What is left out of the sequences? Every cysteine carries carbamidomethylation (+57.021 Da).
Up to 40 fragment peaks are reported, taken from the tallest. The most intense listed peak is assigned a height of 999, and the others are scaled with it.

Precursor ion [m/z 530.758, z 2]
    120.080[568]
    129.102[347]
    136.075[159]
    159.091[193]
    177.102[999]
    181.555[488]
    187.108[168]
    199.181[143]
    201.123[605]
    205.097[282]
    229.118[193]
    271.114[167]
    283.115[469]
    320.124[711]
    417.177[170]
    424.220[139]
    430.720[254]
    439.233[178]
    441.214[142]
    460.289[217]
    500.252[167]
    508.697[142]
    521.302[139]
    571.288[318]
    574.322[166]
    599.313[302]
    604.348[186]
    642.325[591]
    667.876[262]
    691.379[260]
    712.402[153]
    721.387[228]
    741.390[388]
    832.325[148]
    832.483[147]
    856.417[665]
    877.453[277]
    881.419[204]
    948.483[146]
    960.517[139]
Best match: GFDVAFNYK - firm, 99%
Mods: none | Elemental formula: C51H69N11O14 | Calculated mass: 1059.5025 Da | Intensity explained: 44% | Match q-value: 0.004 | Protein: Prostaglandin reductase 1 (Ptgr1, Q91YR9) | Protein positions: 186-194 | Taxon: Mus musculus | Precursor neutral mass: 1059.501 Da | Termini: one end was not made by the enzyme | Order not fixed by the main ion series: G1-F2, N7-K9
What each peak is: immonium F (120.080), y1-H2O+ (129.102), immonium Y (136.075), a2+ (177.102), b2+ (205.097), b3+ (320.124), y3+ (424.220), y4+ (571.288), y5+ (642.325), y6+ (741.390), y7+ (856.417)

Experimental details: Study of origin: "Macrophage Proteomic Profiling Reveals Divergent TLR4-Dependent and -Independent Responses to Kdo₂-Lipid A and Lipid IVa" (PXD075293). Species sampled: Mus musculus. Conditions of this sample: strain: immortalized bone-marrow-derived macrophages (iBMDM); material: cells; genotype: wild type; treatment: Pam3CSK4 priming then transfected Kdo2-lipid A (double stimulation); time: 6 h priming then 24 h transfection. The digest was prepared with trypsin. Mass spectrometer LTQ Orbitrap Elite, fragmentation HCD.